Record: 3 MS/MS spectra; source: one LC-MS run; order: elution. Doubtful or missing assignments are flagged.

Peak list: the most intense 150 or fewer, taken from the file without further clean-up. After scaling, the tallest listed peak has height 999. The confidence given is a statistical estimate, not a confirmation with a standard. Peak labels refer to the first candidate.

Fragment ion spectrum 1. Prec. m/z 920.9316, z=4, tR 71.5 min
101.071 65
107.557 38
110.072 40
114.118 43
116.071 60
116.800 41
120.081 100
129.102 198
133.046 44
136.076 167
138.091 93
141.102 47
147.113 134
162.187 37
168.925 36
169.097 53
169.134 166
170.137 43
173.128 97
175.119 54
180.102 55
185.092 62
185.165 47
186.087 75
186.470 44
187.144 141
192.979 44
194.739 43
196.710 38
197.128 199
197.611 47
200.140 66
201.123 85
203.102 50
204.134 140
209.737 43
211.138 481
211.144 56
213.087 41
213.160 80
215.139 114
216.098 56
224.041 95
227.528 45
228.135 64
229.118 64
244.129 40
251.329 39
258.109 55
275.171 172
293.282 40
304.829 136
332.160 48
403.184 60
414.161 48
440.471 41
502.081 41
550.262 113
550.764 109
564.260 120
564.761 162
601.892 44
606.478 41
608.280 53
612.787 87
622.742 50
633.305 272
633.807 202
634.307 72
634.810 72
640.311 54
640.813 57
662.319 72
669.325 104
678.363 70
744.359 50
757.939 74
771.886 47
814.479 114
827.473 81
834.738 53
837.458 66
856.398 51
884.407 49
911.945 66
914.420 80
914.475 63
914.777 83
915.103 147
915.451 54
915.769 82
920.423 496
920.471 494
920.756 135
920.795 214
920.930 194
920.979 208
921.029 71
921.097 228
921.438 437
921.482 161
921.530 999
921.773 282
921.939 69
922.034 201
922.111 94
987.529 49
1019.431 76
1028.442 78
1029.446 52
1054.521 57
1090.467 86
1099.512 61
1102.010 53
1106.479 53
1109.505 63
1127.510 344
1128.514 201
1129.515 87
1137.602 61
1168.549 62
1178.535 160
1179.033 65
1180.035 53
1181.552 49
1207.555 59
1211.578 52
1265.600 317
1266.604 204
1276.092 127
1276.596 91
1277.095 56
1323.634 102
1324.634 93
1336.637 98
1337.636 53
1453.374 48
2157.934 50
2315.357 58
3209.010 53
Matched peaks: none
Ranked matches: none found

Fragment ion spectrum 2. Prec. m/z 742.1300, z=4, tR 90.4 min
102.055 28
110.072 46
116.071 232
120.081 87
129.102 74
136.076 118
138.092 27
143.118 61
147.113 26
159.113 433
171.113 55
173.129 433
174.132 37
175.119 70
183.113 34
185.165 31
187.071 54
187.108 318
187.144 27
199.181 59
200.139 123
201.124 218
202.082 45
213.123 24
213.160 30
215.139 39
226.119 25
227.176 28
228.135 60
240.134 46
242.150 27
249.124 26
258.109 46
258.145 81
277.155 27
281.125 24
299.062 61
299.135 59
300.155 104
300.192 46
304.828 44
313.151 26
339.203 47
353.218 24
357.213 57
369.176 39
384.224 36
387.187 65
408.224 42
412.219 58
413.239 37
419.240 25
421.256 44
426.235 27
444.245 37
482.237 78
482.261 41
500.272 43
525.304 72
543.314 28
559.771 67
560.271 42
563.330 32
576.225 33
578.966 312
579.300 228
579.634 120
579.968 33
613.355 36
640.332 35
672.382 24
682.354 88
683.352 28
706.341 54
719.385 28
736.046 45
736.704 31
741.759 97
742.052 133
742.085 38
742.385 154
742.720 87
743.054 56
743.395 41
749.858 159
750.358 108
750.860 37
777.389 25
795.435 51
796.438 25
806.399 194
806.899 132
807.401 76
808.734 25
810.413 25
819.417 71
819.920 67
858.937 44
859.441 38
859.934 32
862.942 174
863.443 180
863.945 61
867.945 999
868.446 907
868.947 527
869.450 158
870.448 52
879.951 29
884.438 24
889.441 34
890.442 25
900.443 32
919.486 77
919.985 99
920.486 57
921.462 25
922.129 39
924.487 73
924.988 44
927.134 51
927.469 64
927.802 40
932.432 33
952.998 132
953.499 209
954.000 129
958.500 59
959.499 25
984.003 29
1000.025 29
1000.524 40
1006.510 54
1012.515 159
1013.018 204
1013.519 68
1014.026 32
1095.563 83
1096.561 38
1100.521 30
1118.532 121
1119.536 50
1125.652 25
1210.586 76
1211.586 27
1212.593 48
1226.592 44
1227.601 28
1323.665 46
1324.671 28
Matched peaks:
175.119,y1 +R
482.237,y4 +GYS
682.354,y6 +SL
795.435,y7 +L
958.500,y8 +Y
1095.563,y9 +H
889.441,y25³⁺
927.134,y26³⁺ +L
187.108,b2 +SV
300.192,b3 +L
357.213,b4 +G
444.245,b5 +S
543.314,b6 +V
339.203,b4-H2O
426.235,b5-H2O
525.304,b6-H2O
900.443,b10-H2O
159.113,a2
240.134,int LGS-H2O
258.145,int LGS
281.125,int PSN-H2O
299.135,int PSN
300.155,int EGL
412.219,int LPSN
102.055,imm. E
110.072,imm. H
136.076,imm. Y
683.352,y6 iso1
796.438,y7 iso1
927.469,y26³⁺ iso1
927.802,y26³⁺ iso2
959.499,y8 iso1
1096.561,y9 iso1
Ranked matches:
  SVLGSVSSSNEGLPSNLLEHYLSLGYSR 0.90

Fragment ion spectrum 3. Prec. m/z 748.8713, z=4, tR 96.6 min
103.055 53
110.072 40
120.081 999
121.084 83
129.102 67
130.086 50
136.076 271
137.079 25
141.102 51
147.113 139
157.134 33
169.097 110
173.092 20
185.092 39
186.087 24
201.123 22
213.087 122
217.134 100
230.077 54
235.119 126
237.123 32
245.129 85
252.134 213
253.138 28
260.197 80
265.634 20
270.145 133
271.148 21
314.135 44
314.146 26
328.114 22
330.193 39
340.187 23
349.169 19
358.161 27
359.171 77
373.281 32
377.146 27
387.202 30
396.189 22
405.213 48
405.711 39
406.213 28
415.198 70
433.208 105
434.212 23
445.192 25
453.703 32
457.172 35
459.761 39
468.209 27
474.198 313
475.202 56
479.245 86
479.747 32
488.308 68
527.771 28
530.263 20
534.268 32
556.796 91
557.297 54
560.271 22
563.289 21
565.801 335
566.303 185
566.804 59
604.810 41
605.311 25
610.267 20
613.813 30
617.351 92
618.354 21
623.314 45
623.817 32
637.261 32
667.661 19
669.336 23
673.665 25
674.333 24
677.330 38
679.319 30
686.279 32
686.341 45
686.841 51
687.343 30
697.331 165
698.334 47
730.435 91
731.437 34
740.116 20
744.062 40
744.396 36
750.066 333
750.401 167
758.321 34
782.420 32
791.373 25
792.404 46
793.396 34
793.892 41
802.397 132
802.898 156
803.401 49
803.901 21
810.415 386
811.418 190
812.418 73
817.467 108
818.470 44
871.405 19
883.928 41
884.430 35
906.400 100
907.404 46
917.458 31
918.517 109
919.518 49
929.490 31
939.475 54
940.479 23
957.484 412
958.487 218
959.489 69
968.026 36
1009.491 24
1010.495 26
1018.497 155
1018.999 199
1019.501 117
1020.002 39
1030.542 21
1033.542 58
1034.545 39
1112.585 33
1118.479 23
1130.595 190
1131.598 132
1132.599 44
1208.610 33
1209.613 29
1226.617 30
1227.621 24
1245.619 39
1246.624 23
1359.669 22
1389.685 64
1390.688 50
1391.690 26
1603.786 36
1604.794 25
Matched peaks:
147.113,y1 +K
260.197,y2 +I
373.281,y3 +I
488.308,y4 +D
617.351,y5 +E
730.435,y6 +L
817.467,y7 +S
918.517,y8 +T
459.761,y8²⁺
1033.542,y9 +D
1130.595,y10 +P
565.801,y10²⁺
1245.619,y11 +D
623.314,y11²⁺
1359.669,y12 +N
1603.786,y14 +PF
802.397,y14²⁺
883.928,y15²⁺ +Y
1018.497,y18²⁺ +PAT
235.119,b2 +HP
534.268,b5 +LEG
697.331,b6 +Y
349.169,b6²⁺
810.415,b7 +L
957.484,b8 +F
479.245,b8²⁺
527.771,b9²⁺ +P
563.289,b10²⁺ +A
1226.617,b11 +T
613.813,b11²⁺
1389.685,b12 +Y
129.102,y1-H2O
130.086,y1-NH3
1112.585,y10-H2O
556.796,y10-H2O²⁺
793.396,y14-H2O²⁺
1009.491,y18-H2O²⁺
330.193,b3-H2O
679.319,b6-H2O
792.404,b7-H2O
939.475,b8-H2O
1208.610,b11-H2O
604.810,b11-H2O²⁺
686.341,b12-H2O²⁺
669.336,a6
782.420,a7
929.490,a8
141.102,int PA-CO
169.097,int PA
173.092,int AT
185.092,int DP-CO
201.123,int SL
213.087,int DP
217.134,int FP-CO
230.077,int ND
245.129,int FP
252.134,int PAT-H2O
270.145,int PAT
314.135,int PDT
328.114,int DPD
340.187,int PLE
358.161,int LED
359.171,int PFN
377.146,int FND
433.208,int PATY
445.192,int SLED
474.198,int PFND
530.263,int PATYP
560.271,int PLEGY
677.330,int PATYPF
686.279,int PFNDPD
110.072,imm. H
120.081,imm. F
136.076,imm. Y
121.084,imm. F iso1
137.079,imm. Y iso1
253.138,int PAT-H2O iso1
271.148,int PAT iso1
434.212,int PATY iso1
475.202,int PFND iso1
479.747,b8²⁺ iso1
557.297,y10-H2O²⁺ iso1
566.303,y10²⁺ iso1
566.804,y10²⁺ iso2
605.311,b11-H2O²⁺ iso1
618.354,y5 iso1
623.817,y11²⁺ iso1
686.841,b12-H2O²⁺ iso1
687.343,b12-H2O²⁺ iso2
698.334,b6 iso1
731.437,y6 iso1
793.892,y14-H2O²⁺ iso1
802.898,y14²⁺ iso1
803.401,y14²⁺ iso2
803.901,y14²⁺ iso3
811.418,b7 iso1
812.418,b7 iso2
818.470,y7 iso1
884.430,y15²⁺ iso1
919.518,y8 iso1
940.479,b8-H2O iso1
958.487,b8 iso1
959.489,b8 iso2
1018.999,y18²⁺ iso1
1019.501,y18²⁺ iso2
1020.002,y18²⁺ iso3
1034.545,y9 iso1
1131.598,y10 iso1
1132.599,y10 iso2
1209.613,b11-H2O iso1
1227.621,b11 iso1
1246.624,y11 iso1
1390.688,b12 iso1
1391.690,b12 iso2
1604.794,y14 iso1
Ranked matches:
  HPLEGYLFPATYPFNDPDTSLEDIIK 0.99

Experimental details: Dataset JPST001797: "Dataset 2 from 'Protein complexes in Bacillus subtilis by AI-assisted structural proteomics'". The sample originates from Bacillus subtilis subsp. subtilis str. 168. Whole-cell crosslinking mass spectrometry maps protein-protein interactions in Bacillus subtilis. Cells were crosslinked in suspension with the cleavable crosslinker DSSO, lysed, and this dataset covers the cell debris (insoluble) proteome, digested, enriched and fractionated by strong cation exchange and peptide size exclusion chromatography. Interactions were used to validate AlphaFold-Multimer structural models. Experimental condition: strain: 168; material: cell debris (insoluble fraction); treatment: in-cell crosslinking with DSSO; fraction: SCX 4. Cleavage enzyme: trypsin. Note that the instrument was Q Exactive HF.